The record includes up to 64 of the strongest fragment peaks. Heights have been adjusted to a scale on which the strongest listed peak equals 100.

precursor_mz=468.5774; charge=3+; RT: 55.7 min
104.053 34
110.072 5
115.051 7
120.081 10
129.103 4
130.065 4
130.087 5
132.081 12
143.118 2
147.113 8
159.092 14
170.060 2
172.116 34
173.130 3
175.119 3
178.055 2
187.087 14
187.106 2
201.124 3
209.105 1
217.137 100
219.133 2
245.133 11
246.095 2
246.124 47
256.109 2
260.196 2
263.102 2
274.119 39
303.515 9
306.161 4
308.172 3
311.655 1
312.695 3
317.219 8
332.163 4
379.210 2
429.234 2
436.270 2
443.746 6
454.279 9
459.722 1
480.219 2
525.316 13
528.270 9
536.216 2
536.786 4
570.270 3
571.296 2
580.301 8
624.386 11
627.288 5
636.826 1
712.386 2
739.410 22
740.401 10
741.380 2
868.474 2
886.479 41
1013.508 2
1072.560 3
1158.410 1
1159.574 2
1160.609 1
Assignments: 104.05 Imm-M, 110.07 Imm-H, 120.08 Imm-F, 129.10 y1-H2O+, 130.09 y1-NH3+, 147.11 y1+, 159.09 Imm-W, 173.13 internal IS-CO, 201.12 internal IS, 209.11 internal AH, 217.14 a2+, 219.13 y4-NH3++, 245.13 b2+, 246.12 internal SW-CO, 256.11 internal SW-H2O, 260.20 y2+, 263.10 internal FD, 274.12 internal SW, 308.17 internal VAH, 312.70 y6++, 317.22 y3+, 332.16 b3+, 379.21 internal AHGI, 436.27 y4-H2O+, 443.75 y8++, 454.28 y4+, 525.32 y5+, 528.27 y9-NH3++, 536.22 internal SWFD, 536.79 y9++, 571.30 y10-H2O++, 580.30 y10++, 624.39 y6+, 739.41 y7+, 868.47 y8-H2O+, 886.48 y8+, 1072.56 y9+
Assignment: MISWFDVAHGIK (confidence 0.99)
Molecular formula: C66H98N16O16S; Calculated mass: 1402.7067 Da; Protein match: UDP-glucose 4-epimerase (galE, A0ABT6TL47); Neutral mass: 1402.710 Da

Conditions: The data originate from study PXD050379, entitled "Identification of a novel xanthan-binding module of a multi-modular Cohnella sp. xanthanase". The biological source of the sample is Cohnella sp. Experimental condition: strain: 56 VKM B-36720; genome: JAZDQE000000000; material: culture supernatant (secretome); extract: in-gel tryptic digest. Enzymatic digestion was performed using trypsin. For these measurements the instrument was Q Exactive HF and fragmentation was done by HCD.